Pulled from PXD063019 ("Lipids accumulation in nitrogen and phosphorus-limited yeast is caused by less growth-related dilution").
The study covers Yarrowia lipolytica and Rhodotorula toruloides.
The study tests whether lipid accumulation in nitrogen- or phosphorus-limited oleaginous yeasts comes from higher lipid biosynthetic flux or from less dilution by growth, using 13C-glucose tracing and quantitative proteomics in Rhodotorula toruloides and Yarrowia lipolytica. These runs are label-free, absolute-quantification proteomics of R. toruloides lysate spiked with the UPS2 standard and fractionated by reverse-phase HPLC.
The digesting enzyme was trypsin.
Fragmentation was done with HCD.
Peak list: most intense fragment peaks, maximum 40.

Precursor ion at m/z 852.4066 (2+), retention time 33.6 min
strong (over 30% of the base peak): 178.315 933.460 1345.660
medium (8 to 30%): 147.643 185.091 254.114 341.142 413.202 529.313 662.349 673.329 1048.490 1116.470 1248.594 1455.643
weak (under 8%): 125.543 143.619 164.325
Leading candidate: SPSSPSIDPSSPSTTTR
ID confidence: 90%
Modified residues: none
Formula: C69H114N20O30
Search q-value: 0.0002
From protein: BY PROTMAP: gi|647398831|emb|CDR43065.1| RHTO0S07e07668g1_1 [Rhodosporidium toruloides] (FGENESH: predicted gene_7.250, A0A0K3CE36)
Measured neutral mass: 1702.799 Da
Order not shown by the fragments: S1-P2, S6-I7, P9-S11, P12-R17
Fragment assignments: y6 662.35, y9 933.46, y10 1048.49, y12 1248.59, y13 1345.66, y13^2+ 673.33, b2 185.09, b3-H2O 254.11, b4-H2O 341.14, int PSID 413.20